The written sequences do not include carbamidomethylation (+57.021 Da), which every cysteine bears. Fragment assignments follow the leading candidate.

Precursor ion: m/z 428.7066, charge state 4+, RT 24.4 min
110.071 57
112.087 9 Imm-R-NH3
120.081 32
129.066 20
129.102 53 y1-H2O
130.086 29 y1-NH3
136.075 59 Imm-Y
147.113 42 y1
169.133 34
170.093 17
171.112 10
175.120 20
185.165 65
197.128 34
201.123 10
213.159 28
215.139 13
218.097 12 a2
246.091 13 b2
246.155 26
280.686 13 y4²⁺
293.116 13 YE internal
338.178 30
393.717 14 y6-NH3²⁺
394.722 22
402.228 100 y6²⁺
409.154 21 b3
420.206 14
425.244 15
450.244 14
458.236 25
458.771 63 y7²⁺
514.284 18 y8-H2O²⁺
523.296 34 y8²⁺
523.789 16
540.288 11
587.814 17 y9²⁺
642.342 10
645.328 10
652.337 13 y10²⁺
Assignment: NMYEEEINETRRK, 0.99
PTMs: none | Chemical formula: C70H114N22O26S | Mass error: -1.3 ppm | Explained intensity: 50% | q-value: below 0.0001 | From protein: Lamin-B1 (Lmnb1, P14733) | Position in protein: 211-223 | Neutral mass: 1710.797 Da | Order taken from the database: N1-M2, N8-E9, T10-R12

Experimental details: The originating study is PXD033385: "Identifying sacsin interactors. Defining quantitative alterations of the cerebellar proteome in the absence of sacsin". The study covers Homo sapiens and Mus musculus. Cleavage enzyme: trypsin. For these spectra the fragmentation method was HCD.